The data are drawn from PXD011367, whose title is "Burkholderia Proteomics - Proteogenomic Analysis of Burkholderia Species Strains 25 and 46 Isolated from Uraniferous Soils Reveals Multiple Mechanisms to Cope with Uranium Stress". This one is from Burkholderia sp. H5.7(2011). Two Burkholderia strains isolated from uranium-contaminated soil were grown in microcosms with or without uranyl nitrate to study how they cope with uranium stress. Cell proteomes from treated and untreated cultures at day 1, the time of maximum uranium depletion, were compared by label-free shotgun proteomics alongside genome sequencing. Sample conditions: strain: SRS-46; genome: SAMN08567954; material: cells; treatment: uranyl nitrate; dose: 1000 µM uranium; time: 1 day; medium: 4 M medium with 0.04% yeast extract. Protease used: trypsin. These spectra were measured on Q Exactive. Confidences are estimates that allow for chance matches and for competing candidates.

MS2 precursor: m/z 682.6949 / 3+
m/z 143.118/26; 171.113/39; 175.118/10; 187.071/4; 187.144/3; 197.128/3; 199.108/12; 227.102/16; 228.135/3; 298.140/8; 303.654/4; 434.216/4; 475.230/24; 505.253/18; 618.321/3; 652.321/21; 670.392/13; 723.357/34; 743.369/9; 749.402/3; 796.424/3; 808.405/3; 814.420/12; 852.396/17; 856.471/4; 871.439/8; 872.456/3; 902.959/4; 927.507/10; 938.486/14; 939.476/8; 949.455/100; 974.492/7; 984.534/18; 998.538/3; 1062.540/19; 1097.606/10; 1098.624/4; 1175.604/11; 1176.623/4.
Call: VAAGESLDKLLPEAFAVC[Carbamidomethyl]R
Confidence: 0.99
Chemical formula: C90H148N24O28S
Theoretical neutral mass: 2045.0616 Da
Precursor mass error: +0.6 ppm
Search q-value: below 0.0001
Stretches of unproven order: V1-A2, G4-D8
Ions assigned: a2 (143.118), b2 (171.113), y1 (175.118), int. GE (187.071), int. PE-CO (199.108), int. PE (227.102), int. PEA (298.140), y3 (434.216), y8^2 (475.230), y4 (505.253), y5 (652.321), y6 (723.357), b8 (743.369), y7 (852.396), b17^2 (856.471), b9 (871.439), y16^2 (902.959), y17^2 (938.486), y8 (949.455), b10 (984.534), y9 (1062.540), b11 (1097.606), y10 (1175.604)